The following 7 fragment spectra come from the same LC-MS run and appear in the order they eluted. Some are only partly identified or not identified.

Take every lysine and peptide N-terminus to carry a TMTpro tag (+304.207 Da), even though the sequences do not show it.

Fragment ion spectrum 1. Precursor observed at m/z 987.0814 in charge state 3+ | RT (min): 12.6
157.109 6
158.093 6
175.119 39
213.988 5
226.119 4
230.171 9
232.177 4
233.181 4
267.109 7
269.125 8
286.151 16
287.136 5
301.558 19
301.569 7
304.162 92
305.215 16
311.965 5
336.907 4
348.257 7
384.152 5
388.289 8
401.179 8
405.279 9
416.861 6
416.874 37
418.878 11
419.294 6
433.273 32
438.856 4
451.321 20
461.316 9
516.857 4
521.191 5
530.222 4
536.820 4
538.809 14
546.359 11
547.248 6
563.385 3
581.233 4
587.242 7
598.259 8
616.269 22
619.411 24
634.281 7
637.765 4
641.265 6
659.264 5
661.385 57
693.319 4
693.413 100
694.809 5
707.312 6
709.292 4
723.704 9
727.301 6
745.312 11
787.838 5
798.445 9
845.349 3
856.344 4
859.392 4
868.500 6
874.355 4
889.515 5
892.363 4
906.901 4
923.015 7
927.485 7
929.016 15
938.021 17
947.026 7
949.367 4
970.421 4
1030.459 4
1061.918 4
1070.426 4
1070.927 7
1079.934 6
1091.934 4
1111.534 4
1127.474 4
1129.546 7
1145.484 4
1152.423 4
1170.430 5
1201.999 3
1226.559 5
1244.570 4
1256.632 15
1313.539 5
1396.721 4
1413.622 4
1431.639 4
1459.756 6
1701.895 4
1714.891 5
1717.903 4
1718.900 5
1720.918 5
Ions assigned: {"175.119": "y1 +R", "304.162": "y2 +E", "547.248": "y4 +QD", "433.273": "b1 +Q", "546.359": "b2 +L", "661.385": "b3 +D", "798.445": "b4 +H", "927.485": "b5 +E", "1129.546": "b7 +SD", "1244.570": "b8 +D", "157.109": "y1-18", "158.093": "y1-17", "286.151": "y2-18", "287.136": "y2-17", "401.179": "y3-18", "530.222": "y4-17", "616.269": "y5-98", "1030.459": "y8-98", "1145.484": "y9-98", "637.765": "y10-98^2", "1111.534": "b7-18", "1226.559": "b8-18", "1413.622": "b10-17", "707.312": "b10-17^2", "906.901": "b13-18^2", "405.279": "a1", "305.215": "cleaved tag"}
Best candidate: QLDHESDDADREDEERS(ph)QDER picked at isotope +1 (prob. 0.95)
Monoisotopic mass: 2957.2233 Da
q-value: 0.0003
Precursor neutral mass: 2958.222 Da (M+1 peak)
Residues the ladder does not order: S6-D7, A9-S17, Q18-D19

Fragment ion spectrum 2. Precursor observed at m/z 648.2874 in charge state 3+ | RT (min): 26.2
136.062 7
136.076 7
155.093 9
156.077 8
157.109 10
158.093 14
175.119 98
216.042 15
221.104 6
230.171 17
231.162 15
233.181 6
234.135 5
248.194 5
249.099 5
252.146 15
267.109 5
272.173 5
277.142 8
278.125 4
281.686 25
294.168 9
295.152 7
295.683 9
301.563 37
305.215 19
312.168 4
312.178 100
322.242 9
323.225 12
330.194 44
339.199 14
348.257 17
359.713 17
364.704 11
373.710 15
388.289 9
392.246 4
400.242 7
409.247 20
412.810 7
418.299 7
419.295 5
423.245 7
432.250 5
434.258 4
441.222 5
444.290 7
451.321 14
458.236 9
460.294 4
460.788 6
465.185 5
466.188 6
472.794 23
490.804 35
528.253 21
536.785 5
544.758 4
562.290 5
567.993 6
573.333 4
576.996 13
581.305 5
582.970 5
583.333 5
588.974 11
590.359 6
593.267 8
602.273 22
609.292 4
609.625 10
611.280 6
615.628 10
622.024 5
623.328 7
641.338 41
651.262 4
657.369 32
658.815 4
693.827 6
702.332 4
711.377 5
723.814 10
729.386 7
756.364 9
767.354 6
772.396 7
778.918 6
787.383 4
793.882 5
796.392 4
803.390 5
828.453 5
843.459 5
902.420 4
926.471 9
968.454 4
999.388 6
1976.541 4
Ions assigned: {"175.119": "y1 +R", "312.178": "y2 +H", "441.222": "y3 +E", "528.253": "y4 +S", "641.338": "y5 +I", "756.364": "y6 +D", "999.388": "y7 +Y(ph)", "231.162": "b1^2 +R", "590.359": "b2 +E", "295.683": "b2^2", "651.262": "b7^2", "157.109": "y1-18", "158.093": "y1-17", "294.168": "y2-18", "295.152": "y2-17", "623.328": "y5-18", "312.168": "y5-18^2", "573.333": "b2-17", "330.194": "b3-98^2", "373.710": "b4-98^2", "423.245": "b5-98^2", "544.758": "b6-98^2", "602.273": "b7-98^2", "658.815": "b8-98^2", "702.332": "b9-98^2", "136.076": "Y immonium", "216.042": "Y(ph) immonium", "305.215": "cleaved tag"}
Best candidate: RES(ph)SVY(ph)DISEHR picked at isotope +1 (prob. 0.70) or RESS(ph)VY(ph)DISEHR picked at isotope +1 (prob. 0.25)
Positional isomers that this scan does not fully resolve.
Precursor neutral mass: 1941.840 Da (M+1 peak)

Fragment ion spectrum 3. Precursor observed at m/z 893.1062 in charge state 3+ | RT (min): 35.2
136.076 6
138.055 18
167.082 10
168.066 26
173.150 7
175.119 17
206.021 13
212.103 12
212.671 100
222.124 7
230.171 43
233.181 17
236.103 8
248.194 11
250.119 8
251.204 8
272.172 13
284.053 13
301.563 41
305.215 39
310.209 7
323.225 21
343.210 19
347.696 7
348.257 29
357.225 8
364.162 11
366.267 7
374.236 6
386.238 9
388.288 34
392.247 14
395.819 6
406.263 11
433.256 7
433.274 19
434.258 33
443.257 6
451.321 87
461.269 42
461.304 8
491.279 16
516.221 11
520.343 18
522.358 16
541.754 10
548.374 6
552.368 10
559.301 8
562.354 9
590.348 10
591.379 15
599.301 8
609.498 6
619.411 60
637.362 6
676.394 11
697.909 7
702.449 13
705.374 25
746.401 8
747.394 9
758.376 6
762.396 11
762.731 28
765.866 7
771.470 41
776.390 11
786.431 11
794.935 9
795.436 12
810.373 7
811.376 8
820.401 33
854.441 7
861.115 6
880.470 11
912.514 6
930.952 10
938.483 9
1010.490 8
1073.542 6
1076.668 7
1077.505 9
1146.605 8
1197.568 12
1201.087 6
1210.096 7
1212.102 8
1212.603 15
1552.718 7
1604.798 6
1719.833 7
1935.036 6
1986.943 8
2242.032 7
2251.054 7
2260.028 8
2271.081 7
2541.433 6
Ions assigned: {"451.321": "y1 +K", "434.258": "b1 +E", "491.279": "b2 +G", "590.348": "b3 +V", "705.374": "b4 +D", "820.401": "b5 +D", "1077.505": "b7 +QE", "520.343": "y2-98", "591.379": "y3-98", "406.263": "a1", "562.354": "a3", "305.215": "cleaved tag"}
Best candidate: EGVDDQESLRPSNQQAS(ph)K picked at isotope +1 (prob. 0.55) or EGVDDQES(ph)LRPSN(deam)QQASK (prob. 0.15)
Precursor neutral mass: 2676.297 Da (M+1 peak)

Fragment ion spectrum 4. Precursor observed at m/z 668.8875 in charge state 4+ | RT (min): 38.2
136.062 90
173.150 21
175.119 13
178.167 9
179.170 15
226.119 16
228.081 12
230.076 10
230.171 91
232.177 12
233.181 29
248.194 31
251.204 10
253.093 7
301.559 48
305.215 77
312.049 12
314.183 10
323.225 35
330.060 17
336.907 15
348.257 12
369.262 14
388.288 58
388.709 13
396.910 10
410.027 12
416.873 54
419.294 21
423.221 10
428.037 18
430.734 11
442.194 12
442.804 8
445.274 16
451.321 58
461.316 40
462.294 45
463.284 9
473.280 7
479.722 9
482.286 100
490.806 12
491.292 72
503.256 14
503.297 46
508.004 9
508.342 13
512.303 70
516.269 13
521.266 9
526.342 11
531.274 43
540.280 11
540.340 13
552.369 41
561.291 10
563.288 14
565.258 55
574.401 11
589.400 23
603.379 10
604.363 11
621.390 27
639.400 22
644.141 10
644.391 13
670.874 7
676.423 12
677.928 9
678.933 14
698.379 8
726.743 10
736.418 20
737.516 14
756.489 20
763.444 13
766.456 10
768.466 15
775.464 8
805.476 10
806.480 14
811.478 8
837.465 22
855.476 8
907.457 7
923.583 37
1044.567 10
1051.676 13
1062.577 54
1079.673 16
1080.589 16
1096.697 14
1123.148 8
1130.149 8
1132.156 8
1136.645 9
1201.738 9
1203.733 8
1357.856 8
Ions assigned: {"451.321": "y1 +K", "552.369": "y2 +T", "639.400": "y3 +S", "737.516": "b1 +K", "369.262": "b1^2", "923.583": "b3 +AD", "462.294": "b3^2", "490.806": "b4^2 +G", "1079.673": "b5 +V", "540.340": "b5^2", "756.489": "b6^2 +K", "621.390": "y3-18", "736.418": "y4-18", "837.465": "y5-98", "1062.577": "y7-98", "1051.676": "a5", "644.141": "prec-98^4", "589.400": "int(GVK)", "305.215": "cleaved tag", "644.391": "prec-98^4 iso1"}
Best candidate: KADGVKPQT(ph)N(deam)STK picked at isotope +1 (prob. 0.85)
Monoisotopic mass: 2670.5100 Da
Precursor neutral mass: 2671.521 Da (M+1 peak)
Residues the ladder does not order: A2-D3, P7-N10

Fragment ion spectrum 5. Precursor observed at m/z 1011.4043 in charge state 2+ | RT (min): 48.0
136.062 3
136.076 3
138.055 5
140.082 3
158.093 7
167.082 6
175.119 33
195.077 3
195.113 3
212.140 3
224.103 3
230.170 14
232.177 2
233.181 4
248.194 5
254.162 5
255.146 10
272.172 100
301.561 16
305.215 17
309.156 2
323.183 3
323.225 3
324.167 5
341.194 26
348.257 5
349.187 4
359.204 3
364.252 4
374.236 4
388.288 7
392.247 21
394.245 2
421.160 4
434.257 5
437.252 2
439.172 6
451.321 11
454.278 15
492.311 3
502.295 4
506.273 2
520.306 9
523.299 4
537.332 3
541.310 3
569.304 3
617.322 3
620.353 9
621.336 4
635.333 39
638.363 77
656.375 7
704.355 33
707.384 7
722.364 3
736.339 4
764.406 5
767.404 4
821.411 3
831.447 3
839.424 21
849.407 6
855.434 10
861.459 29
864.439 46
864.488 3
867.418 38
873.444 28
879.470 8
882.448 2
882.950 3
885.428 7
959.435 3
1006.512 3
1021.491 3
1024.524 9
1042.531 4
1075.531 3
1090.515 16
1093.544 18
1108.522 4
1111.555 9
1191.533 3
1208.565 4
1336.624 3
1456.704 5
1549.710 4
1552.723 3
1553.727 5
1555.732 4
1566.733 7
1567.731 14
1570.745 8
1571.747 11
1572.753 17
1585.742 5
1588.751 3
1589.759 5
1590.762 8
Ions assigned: {"175.119": "y1 +R", "272.172": "y2 +P", "439.172": "y3 +S(ph)", "736.339": "y6 +PSL", "392.247": "b1 +S", "520.306": "b2 +Q", "635.333": "b3 +D", "158.093": "y1-17", "254.162": "y2-18", "255.146": "y2-17", "341.194": "y3-98", "421.160": "y3-18", "454.278": "y4-98", "541.310": "y5-98", "638.363": "y6-98", "959.435": "y9-98", "502.295": "b2-18", "617.322": "b3-18", "704.355": "b4-98", "867.418": "b5-98", "1021.491": "b7-98", "364.252": "a1", "492.311": "a2", "136.076": "Y immonium", "305.215": "cleaved tag"}
Best candidate: SQDS(ph)YPGS(ph)PSLS(ph)PR (prob. 0.95)
Monoisotopic mass: 2020.7906 Da
Precursor neutral mass: 2020.794 Da
Residues the ladder does not order: S4-S8, P9-L11

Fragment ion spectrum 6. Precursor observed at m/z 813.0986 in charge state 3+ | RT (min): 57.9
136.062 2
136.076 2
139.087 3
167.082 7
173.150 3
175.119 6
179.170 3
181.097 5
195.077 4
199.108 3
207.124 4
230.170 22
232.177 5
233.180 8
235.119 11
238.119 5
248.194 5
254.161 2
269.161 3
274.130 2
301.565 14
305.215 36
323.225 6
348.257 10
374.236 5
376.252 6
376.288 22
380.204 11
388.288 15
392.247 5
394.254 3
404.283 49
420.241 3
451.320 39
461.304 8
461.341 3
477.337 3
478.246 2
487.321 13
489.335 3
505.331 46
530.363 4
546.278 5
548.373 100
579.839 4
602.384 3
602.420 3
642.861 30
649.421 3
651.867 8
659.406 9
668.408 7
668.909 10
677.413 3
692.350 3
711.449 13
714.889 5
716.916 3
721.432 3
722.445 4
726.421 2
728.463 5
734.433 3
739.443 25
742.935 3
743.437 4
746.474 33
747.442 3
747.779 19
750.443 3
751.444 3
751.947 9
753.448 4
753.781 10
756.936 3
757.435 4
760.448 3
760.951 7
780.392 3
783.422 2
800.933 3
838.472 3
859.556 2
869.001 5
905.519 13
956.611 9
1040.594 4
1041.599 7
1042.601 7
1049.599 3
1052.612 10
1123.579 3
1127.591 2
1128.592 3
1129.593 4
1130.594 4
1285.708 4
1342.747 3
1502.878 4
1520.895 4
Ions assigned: {"451.320": "y1 +K", "548.373": "y2 +P", "649.421": "y3 +T", "746.474": "y4 +P", "859.556": "y5 +L", "956.611": "y6 +P", "404.283": "b1 +V", "505.331": "b2 +T", "602.384": "b3 +P", "739.443": "b4 +H", "530.363": "y2-18", "728.463": "y4-18", "668.408": "y10-98^2", "487.321": "b2-18", "721.432": "b4-18", "905.519": "b6-98", "579.839": "b8-98^2", "376.288": "a1", "477.337": "a2", "711.449": "a4", "181.097": "int(TP-18)", "199.108": "int(TP)", "207.124": "int(PH-28)", "235.119": "int(PH)", "254.161": "int(PR)", "305.215": "cleaved tag", "668.909": "y10-98^2 iso1"}
Best candidate: VTPHPS(ph)PRGS(ph)PLPTPK picked at isotope +1 (prob. 0.99)
Monoisotopic mass: 2435.2624 Da
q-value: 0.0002
Precursor neutral mass: 2436.274 Da (M+1 peak)
Residues the ladder does not order: P5-S10

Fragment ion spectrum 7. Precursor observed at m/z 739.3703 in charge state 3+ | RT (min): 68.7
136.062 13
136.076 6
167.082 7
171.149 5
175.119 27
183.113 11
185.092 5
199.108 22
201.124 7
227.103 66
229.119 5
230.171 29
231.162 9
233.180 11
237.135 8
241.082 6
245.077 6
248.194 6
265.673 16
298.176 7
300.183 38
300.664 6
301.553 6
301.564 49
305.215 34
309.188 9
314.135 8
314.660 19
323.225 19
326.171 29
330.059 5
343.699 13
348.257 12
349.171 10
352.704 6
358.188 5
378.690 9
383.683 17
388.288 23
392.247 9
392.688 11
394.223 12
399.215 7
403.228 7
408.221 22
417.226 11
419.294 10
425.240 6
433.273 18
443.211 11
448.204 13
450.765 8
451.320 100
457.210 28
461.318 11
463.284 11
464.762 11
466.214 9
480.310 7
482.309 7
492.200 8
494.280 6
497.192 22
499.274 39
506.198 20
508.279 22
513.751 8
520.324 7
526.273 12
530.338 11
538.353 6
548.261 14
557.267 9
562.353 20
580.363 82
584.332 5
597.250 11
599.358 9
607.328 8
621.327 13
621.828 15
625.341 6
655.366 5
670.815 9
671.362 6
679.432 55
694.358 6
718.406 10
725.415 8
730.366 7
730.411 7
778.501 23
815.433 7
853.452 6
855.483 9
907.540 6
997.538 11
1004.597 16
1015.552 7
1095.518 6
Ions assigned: {"451.320": "y1 +K", "580.363": "y2 +E", "679.432": "y3 +V", "778.501": "y4 +V", "907.540": "y5 +E", "1004.597": "y6 +P", "461.318": "b1 +R", "231.162": "b1^2", "314.660": "b2^2 +S(ph)", "506.198": "b5^2 +SS(ph)E", "562.353": "y2-18", "530.338": "b2-98", "265.673": "b2-98^2", "309.188": "b3-98^2", "349.171": "b3-18^2", "392.688": "b4-98^2", "457.210": "b5-98^2", "497.192": "b5-18^2", "513.751": "b6-98^2", "557.267": "b7-98^2", "597.250": "b7-18^2", "298.176": "int(LSP)", "314.135": "int(SPE)", "326.171": "int(PEV)", "425.240": "int(PEVV)", "305.215": "cleaved tag"}
Best candidate: RS(ph)SS(ph)ELSPEVVEK picked at isotope +1 (prob. 0.55) or RS(ph)S(ph)SELSPEVVEK picked at isotope +1 (prob. 0.40)
Positional isomers that this scan does not fully resolve.
Precursor neutral mass: 2215.089 Da (M+1 peak)

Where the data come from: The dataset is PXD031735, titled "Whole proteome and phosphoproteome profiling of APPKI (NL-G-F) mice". Origin (species): Mus musculus. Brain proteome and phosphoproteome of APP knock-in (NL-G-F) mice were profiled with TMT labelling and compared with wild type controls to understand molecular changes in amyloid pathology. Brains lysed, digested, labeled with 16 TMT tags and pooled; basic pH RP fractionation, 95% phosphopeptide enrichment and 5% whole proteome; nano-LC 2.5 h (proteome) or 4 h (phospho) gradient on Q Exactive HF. Conditions of this sample: material: brain. Digestion enzyme: trypsin. The peptide ions were fragmented by HCD; the mass spectrometer was Q Exactive HF.